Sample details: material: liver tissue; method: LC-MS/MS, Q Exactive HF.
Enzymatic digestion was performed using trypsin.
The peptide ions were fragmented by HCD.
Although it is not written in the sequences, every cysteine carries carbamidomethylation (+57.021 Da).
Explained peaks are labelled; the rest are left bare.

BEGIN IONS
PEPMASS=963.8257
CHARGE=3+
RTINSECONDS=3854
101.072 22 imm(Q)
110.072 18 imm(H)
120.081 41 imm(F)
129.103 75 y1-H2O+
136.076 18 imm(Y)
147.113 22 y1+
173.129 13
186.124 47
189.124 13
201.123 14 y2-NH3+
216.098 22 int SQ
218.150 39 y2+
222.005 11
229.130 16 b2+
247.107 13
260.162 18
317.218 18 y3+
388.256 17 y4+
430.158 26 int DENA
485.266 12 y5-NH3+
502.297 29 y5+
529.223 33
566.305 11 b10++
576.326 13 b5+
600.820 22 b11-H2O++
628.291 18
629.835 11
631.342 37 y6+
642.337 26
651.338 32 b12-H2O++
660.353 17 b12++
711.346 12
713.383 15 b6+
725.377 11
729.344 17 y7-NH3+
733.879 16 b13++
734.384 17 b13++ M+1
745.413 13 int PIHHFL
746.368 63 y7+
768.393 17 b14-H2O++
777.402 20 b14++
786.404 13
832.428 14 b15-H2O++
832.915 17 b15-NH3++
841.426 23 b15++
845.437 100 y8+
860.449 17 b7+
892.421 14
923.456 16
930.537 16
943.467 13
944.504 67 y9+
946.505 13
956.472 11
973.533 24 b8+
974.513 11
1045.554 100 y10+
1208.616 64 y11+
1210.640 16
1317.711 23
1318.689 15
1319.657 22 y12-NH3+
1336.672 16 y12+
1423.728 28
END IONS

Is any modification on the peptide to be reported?
Modified: yes (carbamylation on the N-terminus).

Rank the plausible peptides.
[+43.0058]-GKPIHHFLGTSTFSQYTVVDENAVAK
Probability: 0.99

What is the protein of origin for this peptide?
All-trans-retinol dehydrogenase [NAD(+)] ADH1B (ADH1B, P00325), residues 135 to 160.

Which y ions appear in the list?
y1, y2, y3, y4, y5, y6, y7, y8, y9, y10, y11 and y12.